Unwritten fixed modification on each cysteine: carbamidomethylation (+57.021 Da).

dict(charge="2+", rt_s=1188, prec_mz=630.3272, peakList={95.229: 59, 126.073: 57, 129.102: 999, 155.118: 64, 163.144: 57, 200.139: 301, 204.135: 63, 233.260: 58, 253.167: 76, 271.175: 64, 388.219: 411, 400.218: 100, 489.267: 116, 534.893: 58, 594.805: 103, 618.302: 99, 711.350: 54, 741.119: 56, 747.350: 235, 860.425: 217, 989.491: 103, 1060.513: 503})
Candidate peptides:
1) AKAEIEETPSGK [0.99]
Formula: C53H90N14O21 | Theoretical neutral mass: 1258.6405 Da | Share of listed intensity explained: 88% | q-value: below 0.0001 | Protein's organism: Bacillus atrophaeus | Precursor neutral mass: 1258.640 Da
Labelled peaks:
129.102: y1-H2O
200.139: b2
204.135: y2
253.167: b3-H2O
271.175: b3
388.219: y4
400.218: b4
489.267: y5
594.805: y11²⁺
618.302: y6
747.350: y7
860.425: y8
989.491: y9
1060.513: y10

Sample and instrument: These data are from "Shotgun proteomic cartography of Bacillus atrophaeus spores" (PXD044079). The sample derives from Bacillus atrophaeus ATCC 9372. Experimental condition: strain: ATCC 9372; material: spores; extract: SDS-PAGE single band, trypsin digest. The proteins were cleaved with trypsin. MS used: Q Exactive HF.